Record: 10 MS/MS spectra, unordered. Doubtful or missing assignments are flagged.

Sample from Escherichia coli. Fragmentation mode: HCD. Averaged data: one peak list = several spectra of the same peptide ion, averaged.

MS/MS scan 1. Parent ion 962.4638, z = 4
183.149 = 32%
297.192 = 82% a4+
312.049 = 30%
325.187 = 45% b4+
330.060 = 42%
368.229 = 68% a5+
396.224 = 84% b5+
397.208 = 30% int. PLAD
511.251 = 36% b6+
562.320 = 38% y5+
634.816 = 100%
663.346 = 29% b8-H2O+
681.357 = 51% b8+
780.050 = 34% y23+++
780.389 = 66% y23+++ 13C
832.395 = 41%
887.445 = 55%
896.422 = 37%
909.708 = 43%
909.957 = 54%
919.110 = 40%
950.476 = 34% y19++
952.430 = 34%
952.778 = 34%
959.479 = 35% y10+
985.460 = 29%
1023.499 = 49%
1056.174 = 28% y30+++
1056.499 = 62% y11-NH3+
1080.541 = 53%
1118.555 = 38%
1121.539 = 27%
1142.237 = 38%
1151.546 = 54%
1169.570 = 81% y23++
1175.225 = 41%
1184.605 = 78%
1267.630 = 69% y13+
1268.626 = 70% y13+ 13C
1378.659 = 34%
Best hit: GGPLADGIVITPSH(ph)NPPEDGGIKYNPPNGGPADTNVTK - good, 90%
Protein: Phosphoglucomutase (pgm, P36938)
Residues: 134-171
Residues the ladder does not order: G1-L4, G7-I8, V9-N15, P16-D19, G20-N25, P26-N28, G29-D33, T34-K38

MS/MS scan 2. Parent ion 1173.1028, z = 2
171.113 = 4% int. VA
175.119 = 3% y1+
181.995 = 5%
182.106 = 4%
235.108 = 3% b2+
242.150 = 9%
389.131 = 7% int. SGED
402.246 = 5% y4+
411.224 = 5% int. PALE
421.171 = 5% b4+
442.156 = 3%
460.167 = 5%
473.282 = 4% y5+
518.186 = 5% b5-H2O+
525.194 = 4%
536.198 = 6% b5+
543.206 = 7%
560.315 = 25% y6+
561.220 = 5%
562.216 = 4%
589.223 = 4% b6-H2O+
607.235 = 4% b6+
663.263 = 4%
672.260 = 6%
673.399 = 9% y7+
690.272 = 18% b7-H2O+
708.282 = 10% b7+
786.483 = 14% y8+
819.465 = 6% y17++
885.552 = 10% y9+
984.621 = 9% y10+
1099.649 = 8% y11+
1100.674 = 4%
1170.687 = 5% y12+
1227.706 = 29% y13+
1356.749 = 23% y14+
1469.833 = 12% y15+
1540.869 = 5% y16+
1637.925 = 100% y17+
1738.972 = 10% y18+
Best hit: FSGEDATPALEGADVVLISAGVAR - firm, 99%
Protein: Malate dehydrogenase (mdh, P61889)
Residues: 58-81
Residues the ladder does not order: F1-S2, G3-E4, G21-A23

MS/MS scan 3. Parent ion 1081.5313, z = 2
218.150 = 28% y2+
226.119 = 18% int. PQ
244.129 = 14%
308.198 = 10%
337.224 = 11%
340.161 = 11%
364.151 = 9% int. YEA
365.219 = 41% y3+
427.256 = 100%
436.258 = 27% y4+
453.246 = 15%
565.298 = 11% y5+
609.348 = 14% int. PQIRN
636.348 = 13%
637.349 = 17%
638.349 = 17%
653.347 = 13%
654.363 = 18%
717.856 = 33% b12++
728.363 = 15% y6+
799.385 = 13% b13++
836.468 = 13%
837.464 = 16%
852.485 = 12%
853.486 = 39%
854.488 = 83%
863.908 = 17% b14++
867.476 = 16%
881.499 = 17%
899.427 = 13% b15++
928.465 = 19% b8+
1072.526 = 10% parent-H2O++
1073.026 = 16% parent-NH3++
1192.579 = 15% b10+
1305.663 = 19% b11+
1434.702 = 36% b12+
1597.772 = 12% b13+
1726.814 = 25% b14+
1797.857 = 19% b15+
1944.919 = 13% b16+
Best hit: FGPQIRNDTYLEYEAFAK - good, 90%
Protein: Nucleoside-specific channel-forming protein Tsx (tsx, P0A927)
Residues: 49-66
Residues the ladder does not order: F1-D8, T9-Y10, A17-K18

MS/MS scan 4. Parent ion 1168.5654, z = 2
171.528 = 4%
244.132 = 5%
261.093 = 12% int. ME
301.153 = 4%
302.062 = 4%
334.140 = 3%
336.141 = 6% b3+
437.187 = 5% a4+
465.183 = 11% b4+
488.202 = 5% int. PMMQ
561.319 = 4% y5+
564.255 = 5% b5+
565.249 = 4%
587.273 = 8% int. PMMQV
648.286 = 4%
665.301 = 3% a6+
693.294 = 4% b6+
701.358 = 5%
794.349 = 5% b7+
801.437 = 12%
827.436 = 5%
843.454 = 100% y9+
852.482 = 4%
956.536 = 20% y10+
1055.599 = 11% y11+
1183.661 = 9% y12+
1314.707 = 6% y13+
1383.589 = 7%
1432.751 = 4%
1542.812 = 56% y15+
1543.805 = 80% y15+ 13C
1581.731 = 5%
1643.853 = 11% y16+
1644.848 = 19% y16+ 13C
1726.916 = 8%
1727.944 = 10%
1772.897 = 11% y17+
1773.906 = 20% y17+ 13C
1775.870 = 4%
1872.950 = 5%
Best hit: GFMEVETPMMQVIPGGAAARPF - firm, 99%
Protein: Lysine--tRNA ligase (lysS, P0A8N3)
Residues: 202-223
Residues the ladder does not order: G1-M3, P8-M9, P14-A17, A18-F22

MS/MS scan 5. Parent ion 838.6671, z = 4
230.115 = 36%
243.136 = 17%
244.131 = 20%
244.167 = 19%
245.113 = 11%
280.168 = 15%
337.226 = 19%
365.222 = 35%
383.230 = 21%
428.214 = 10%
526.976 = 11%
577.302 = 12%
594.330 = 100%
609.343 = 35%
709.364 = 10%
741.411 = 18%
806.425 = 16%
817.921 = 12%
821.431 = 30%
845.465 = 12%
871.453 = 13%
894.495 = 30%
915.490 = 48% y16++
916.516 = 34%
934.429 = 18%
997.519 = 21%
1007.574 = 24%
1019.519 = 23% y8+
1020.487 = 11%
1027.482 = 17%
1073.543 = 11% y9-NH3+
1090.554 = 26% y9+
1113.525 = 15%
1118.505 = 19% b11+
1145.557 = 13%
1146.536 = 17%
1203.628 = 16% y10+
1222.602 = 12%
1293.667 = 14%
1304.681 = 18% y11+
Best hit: GAAGFWVENGEIQYPVSEITIAGNLKDMWR - tentative, 60%; another sequence or form - tentative, 40%

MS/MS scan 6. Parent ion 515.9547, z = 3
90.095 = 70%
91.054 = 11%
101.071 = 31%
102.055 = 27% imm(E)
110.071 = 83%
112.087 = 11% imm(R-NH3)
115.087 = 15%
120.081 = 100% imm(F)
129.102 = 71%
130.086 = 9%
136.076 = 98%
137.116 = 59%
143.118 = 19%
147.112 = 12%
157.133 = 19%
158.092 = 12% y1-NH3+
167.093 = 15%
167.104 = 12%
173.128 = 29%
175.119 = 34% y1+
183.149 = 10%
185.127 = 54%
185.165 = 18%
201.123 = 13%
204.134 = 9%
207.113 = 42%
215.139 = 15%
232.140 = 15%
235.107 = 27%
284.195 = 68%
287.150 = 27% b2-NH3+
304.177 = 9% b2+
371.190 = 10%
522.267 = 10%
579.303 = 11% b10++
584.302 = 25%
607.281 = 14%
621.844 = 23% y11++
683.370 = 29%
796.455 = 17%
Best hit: FRPSAARLEEITR - good, 90%
Protein: Antitoxin YafN (yafN, Q47156)
Residues: 66-78
Residues the ladder does not order: F1-R2, P3-E10, I11-T12

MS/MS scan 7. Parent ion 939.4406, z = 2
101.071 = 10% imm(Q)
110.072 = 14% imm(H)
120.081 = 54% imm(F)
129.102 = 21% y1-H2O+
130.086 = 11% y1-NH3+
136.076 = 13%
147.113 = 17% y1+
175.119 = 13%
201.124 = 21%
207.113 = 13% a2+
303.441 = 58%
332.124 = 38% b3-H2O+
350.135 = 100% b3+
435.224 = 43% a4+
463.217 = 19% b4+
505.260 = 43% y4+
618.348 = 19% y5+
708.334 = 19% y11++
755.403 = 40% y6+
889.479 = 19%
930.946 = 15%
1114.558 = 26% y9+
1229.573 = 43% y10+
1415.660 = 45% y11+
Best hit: FSDIWDDMLHITQEK - firm, 99%
Residues the ladder does not order: F1-D3, D7-L9, T12-E14

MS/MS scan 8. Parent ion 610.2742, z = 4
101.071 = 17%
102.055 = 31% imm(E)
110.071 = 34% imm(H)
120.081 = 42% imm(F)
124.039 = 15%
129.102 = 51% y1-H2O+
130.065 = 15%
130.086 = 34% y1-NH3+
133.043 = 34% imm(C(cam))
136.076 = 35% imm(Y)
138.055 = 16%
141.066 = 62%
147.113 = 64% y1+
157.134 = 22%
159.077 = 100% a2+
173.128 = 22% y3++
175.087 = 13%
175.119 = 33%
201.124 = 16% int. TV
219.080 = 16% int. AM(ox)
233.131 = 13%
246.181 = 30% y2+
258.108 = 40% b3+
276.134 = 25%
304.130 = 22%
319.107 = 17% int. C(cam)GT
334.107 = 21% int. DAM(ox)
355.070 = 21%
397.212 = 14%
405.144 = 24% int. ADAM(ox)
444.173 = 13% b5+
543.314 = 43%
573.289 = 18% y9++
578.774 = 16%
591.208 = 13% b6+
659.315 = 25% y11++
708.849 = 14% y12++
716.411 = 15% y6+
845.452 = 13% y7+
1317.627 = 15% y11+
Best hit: GEADAM(ox)IC(cam)GTVGDYHEHFSVVK - firm, 99%
Protein: NADP-dependent malic enzyme (maeB, P76558)
Residues: 547-568
Residues the ladder does not order: G1-A3, D4-A5, I7-T10, G12-D13, Y14-H15, H17-S19

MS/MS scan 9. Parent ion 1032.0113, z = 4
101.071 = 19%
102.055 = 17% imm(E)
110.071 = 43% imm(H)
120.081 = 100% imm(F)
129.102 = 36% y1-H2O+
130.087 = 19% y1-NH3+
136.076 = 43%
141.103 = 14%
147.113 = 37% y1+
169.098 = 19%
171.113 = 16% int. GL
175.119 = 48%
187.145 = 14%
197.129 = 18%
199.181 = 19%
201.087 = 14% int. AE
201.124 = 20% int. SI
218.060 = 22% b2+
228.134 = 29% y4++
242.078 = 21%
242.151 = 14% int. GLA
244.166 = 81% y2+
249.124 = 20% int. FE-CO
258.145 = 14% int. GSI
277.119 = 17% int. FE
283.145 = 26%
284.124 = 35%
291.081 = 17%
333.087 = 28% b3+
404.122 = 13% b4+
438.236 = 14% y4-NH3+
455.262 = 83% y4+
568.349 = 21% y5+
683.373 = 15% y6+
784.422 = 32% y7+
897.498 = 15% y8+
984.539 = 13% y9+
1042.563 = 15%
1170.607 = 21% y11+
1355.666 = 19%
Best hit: GC(cam)DAEDIALTIHAHPTLHESVGLAAEVFEGSITDLPNPK - good, 90%
Protein: Dihydrolipoyl dehydrogenase (lpdA, P0A9P0)
Residues: 432-470
Residues the ladder does not order: G1-C2, E5-F28, E29-G30, P36-N37

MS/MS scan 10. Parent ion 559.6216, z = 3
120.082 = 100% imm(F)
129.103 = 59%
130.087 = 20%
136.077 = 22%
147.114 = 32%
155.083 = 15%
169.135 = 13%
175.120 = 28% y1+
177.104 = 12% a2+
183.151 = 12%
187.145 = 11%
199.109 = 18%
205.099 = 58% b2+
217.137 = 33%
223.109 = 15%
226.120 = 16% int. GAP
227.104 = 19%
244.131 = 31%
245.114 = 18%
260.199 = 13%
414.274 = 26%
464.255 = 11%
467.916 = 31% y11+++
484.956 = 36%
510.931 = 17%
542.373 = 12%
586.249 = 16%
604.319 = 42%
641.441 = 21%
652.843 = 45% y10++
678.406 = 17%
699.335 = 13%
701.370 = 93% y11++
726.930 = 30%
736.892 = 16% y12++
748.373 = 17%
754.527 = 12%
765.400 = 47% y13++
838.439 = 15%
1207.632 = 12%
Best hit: FGAPWTTLRETNQR - good, 90%
Protein: Endoglucanase (bcsZ, P37651)
Residues: 194-207
Residues the ladder does not order: W5-Q13